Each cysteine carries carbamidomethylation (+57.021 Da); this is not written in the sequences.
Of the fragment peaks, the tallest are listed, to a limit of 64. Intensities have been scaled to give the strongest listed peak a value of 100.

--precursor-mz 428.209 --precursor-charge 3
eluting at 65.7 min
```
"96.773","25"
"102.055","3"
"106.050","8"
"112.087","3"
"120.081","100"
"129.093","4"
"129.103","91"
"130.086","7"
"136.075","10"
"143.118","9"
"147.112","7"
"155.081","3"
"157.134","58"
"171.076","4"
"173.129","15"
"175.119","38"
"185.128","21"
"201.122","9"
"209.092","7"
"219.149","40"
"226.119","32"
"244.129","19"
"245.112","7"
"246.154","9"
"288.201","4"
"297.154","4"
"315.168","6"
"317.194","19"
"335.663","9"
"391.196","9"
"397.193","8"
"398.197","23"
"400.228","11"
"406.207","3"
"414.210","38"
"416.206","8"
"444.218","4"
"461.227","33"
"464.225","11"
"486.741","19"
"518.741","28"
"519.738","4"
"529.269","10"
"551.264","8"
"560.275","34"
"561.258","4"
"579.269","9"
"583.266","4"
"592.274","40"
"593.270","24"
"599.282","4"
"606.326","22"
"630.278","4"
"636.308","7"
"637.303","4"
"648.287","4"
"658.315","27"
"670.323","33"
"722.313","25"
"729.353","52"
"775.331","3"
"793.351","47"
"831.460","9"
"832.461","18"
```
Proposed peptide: VFDKAEEM[+15.9949]AAR
Chance of being right: 99%
Modifications: oxidation on M8
Monoisotopic mass: 1281.6023 Da
Share of listed intensity explained: 51%
Observed mass: 1281.605 Da
Assignments:
120.081	Imm-F
729.353	y7-CH4SO
793.351	y7
592.274	y10^2
219.149	a2
175.119	y1
560.275	y10-CH4SO^2
461.227	y8^2
518.741	y9^2
658.315	y6-CH4SO
722.313	y6
593.270	y5
317.194	y3
486.741	y9-CH4SO^2
464.225	y4
400.228	y4-CH4SO
529.269	y5-CH4SO
246.154	y2
391.196	internal FDK
315.168	internal DKA
583.266	y10-H2O^2
112.087	Imm-R-NH3
102.055	Imm-E

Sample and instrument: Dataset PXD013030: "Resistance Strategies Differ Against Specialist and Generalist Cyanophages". Sample conditions: organism: Synechococcus; treatment: cyanophage infection. Protease used: trypsin. The instrument in this experiment was Q Exactive; ions were fragmented by HCD.